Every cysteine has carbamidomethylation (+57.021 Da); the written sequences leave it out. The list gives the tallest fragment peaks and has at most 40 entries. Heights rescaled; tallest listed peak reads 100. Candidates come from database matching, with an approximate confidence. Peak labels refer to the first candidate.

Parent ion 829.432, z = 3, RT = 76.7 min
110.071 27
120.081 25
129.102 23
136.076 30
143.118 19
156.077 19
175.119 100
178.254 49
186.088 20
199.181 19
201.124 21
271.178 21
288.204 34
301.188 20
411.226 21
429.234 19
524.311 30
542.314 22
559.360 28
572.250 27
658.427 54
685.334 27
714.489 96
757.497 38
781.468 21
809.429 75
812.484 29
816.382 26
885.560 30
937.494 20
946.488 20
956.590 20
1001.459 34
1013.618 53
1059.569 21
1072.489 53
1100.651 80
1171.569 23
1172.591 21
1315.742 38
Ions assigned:
y1 +R 175.119
y2 +L 288.204
y5 +TVA 559.360
y6 +V 658.427
y7 +V 757.497
y8 +Q 885.560
y9 +A 956.590
y10 +G 1013.618
y11 +S 1100.651
y13 +SQ 1315.742
b5 572.250
b6 +I 685.334
b7 +M 816.382
b9 +GQ 1001.459
b10 +A 1072.489
b11 +V 1171.569
y2-NH3 271.178
y11-NH3^2 542.314
int GQ 186.088
int VT 201.124
immonium H 110.071
immonium F 120.081
Peptide candidates:
#1 FASHEIMGQAVSQSGAQVVTVALR, about even
#2 FASHELMGQAVSQSGAQVVTVALR, about even
Leucine and isoleucine cannot be told apart here.
Observed mass: 2485.274 Da

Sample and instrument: The sample originates from Moorella thermoacetica ATCC 39073. Sample details: strain: ATCC 39073. Proteolysis was carried out with trypsin. Fragmentation was carried out by HCD, with Orbitrap Fusion Lumos as the instrument.